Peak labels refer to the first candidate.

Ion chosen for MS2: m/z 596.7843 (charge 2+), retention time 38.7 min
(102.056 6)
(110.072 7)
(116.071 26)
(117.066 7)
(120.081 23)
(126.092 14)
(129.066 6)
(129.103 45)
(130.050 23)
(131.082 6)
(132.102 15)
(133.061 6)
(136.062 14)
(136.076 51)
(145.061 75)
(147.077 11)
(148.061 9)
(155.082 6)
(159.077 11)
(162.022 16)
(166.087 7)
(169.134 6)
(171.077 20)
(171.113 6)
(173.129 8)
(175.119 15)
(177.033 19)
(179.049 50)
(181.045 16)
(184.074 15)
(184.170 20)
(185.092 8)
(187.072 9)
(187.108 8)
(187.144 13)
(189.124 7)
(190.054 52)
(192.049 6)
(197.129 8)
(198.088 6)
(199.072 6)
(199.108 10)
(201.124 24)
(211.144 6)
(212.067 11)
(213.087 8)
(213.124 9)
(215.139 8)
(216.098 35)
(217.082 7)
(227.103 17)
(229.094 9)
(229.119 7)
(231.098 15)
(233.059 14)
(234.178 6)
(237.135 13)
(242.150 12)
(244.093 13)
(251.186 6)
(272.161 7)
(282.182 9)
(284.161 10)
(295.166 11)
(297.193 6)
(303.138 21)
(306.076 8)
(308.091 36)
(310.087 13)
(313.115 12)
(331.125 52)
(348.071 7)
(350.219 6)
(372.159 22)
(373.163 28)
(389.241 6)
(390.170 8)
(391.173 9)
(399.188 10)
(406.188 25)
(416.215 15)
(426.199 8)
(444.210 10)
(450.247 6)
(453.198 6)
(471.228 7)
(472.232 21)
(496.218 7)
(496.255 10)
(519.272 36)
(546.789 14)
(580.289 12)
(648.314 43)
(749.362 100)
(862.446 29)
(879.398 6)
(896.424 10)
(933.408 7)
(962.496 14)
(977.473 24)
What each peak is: 175.119 -> y1, 406.188 -> y3, 519.272 -> y4, 648.314 -> y5, 749.362 -> y6, 862.446 -> y7, 977.473 -> y8, 145.061 -> b2, 216.098 -> b3, 331.125 -> b4, 444.210 -> b5, 198.088 -> b3-H2O, 313.115 -> b4-H2O, 426.199 -> b5-H2O, 117.066 -> a2, 416.215 -> a5, 244.093 -> int(GAD), 102.056 -> E immonium
Candidate: SGADLTEICQR, 99%
Elemental formula: C47H81N15O19S
Share of listed intensity explained: 32%
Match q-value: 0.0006
Protein match: Transitional endoplasmic reticulum ATPase (Vcp, Q01853)
Precursor neutral mass: 1191.554 Da

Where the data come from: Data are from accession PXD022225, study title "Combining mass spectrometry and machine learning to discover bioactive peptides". This sample is of Mus musculus origin. Undigested sample; no protease applied. Fragmentation was carried out by HCD.